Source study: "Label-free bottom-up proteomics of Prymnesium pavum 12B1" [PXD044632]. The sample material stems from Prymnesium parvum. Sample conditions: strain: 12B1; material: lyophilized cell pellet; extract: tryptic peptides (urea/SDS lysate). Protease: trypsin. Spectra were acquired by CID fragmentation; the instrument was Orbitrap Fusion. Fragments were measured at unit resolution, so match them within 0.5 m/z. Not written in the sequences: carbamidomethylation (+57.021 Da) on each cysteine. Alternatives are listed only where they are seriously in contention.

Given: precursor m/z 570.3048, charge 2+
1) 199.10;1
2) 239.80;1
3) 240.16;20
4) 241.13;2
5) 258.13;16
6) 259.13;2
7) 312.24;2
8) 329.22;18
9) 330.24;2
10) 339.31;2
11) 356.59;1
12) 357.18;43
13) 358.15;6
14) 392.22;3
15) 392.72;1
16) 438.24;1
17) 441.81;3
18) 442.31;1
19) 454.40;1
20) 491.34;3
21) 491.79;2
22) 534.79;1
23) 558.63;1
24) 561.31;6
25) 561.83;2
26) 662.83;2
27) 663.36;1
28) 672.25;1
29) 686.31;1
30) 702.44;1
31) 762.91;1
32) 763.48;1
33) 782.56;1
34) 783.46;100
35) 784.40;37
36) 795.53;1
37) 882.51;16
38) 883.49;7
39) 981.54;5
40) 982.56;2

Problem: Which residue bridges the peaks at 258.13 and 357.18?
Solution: A difference of 99.05 is observed; it matches valine (V), residue mass 99.07.

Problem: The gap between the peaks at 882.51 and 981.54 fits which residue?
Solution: The spacing comes out at 99.03. That corresponds to valine (V), residue mass 99.07.

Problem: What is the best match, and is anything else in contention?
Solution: ASVVPTFSFGK, probability 0.99

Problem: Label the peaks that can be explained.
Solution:
240.16 b3-H2O
258.13 b3
329.22 a4
357.18 b4
358.15 b4 isotope
392.22 y7²⁺
438.24 y4
441.81 y8²⁺
491.34 y9²⁺
561.31 prec-H2O²⁺
783.46 y7
784.40 y7 isotope
882.51 y8
883.49 y8 isotope
981.54 y9
982.56 y9 isotope